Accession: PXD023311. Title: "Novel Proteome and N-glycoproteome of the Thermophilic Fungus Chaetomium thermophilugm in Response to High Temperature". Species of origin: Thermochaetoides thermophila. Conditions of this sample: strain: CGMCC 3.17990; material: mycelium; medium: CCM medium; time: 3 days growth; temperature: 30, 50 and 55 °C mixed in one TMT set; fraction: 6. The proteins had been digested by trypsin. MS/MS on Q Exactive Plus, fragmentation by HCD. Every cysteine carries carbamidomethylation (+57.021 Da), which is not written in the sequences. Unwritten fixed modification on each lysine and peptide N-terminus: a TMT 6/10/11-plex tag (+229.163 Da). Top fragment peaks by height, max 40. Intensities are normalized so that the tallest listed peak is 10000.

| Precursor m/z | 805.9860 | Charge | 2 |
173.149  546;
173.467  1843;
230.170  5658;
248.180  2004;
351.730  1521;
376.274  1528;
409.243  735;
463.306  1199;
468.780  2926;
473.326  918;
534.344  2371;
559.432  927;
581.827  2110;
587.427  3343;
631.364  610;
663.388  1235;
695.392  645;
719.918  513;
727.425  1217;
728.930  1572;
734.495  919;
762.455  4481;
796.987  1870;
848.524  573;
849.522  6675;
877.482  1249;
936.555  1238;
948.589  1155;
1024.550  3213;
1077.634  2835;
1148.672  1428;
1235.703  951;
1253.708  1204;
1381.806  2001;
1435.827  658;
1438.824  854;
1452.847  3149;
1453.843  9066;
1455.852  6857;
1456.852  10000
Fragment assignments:
376.274,y1+
463.306,y2+
534.344,y3+
663.388,y4+
762.455,y5+
877.482,y6+
1024.550,y7+
587.427,b1+
734.495,b2+
849.522,b3+
948.589,b4+
1077.634,b5+
1148.672,b6+
1235.703,b7+
559.432,a1+
796.987,parent-H2O++
230.170,whole tag
Putative IDs: {"KFDVEASK": "firm"}
Mods: only the fixed ones | Monoisotopic mass: 1609.9648 Da | Precursor mass error: -4.6 ppm | Backbone bonds with an ion: 7 of 7 | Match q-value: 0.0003 | Organism: Chaetomium thermophilum | Neutral mass: 1609.957 Da | Order not shown by the fragments: none